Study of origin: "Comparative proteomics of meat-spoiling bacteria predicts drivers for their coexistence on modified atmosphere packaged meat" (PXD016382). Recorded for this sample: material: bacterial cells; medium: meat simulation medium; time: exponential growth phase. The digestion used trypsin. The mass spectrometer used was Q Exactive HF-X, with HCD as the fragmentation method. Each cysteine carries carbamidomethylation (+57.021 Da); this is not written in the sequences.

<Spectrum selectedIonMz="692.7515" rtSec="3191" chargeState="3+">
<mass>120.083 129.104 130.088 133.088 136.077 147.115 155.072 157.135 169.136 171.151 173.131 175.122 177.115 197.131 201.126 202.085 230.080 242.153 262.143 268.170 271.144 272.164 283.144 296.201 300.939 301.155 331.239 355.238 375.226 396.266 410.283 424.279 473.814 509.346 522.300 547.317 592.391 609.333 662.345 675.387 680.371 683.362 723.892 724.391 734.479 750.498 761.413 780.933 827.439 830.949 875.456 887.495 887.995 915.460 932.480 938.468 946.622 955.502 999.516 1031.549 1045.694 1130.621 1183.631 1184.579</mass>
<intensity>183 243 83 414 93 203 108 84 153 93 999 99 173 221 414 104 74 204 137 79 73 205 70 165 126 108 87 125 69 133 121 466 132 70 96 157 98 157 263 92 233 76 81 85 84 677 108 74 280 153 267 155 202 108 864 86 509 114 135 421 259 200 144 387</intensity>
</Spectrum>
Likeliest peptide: AGIIKPGIPVVVGNVDSEALK
Assignment confidence: 99%
Formula: C94H162N24O28
Calculated mass: 2075.1990 Da
Share of listed intensity explained: 50%
Bond coverage: 13 of 20
Protein: Dihydrofolate synthase/folylpolyglutamate synthase (RAK27_16295, A0AAW9K7N2)
Neutral mass: 2075.233 Da
Peak labels:
129.10: y1-H2O
130.09: y1-NH3
147.12: y1
169.14: int. PV-CO
197.13: int. PV
242.15: b3
268.17: int. PGI
271.14: int. VGN
296.20: int. PVV
331.24: y3
355.24: b4
396.27: int. IKPG
424.28: b9++
473.81: b10++
547.32: y5
592.39: b13-H2O++
662.35: y6
750.50: b8
761.41: y7
875.46: y8
915.46: y9-NH3
932.48: y9
946.62: b10
1031.55: y10
1045.69: b11
1130.62: y11
Further peaks fit a co-eluting peptide: SLNNQFASFIDK [z=2] - b2 201.13, y2 262.14, y3 375.23, y4 522.30, y5 609.33, y6 680.37, y7 827.44, y8 955.50